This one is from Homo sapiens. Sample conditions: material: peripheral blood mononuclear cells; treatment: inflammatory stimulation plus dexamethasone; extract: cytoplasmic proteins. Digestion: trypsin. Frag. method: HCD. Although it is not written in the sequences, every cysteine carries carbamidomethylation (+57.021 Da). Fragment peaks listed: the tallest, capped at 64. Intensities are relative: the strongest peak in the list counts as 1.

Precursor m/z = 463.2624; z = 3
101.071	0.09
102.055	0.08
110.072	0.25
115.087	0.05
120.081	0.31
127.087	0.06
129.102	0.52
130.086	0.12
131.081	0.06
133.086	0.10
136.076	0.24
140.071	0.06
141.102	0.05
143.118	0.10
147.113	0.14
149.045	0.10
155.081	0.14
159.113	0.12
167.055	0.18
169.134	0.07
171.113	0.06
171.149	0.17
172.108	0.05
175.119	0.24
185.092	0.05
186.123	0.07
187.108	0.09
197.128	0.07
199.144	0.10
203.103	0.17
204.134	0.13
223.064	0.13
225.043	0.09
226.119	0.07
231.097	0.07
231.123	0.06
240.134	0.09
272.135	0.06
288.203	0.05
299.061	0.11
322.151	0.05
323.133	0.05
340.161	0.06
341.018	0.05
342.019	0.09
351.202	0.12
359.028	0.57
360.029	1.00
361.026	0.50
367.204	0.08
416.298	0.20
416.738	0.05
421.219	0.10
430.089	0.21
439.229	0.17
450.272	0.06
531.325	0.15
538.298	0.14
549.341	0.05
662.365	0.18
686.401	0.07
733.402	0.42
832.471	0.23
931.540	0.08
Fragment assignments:
y1: 175.119
y2: 288.203
y3: 416.298
y4: 531.325
y5: 662.365
y6: 733.402
y6^2+: 367.204
y7: 832.471
y7^2+: 416.738
y8: 931.540
b4-H2O: 340.161
b5-H2O: 439.229
b6-H2O: 538.298
a1: 101.071
a2: 172.108
Best match: QAASVVVAMDKLR
Match confidence: 99%
Mass error: +0.0 ppm | Cleavages seen: 8 of 12 | Species: Homo sapiens | Precursor neutral mass: 1386.765 Da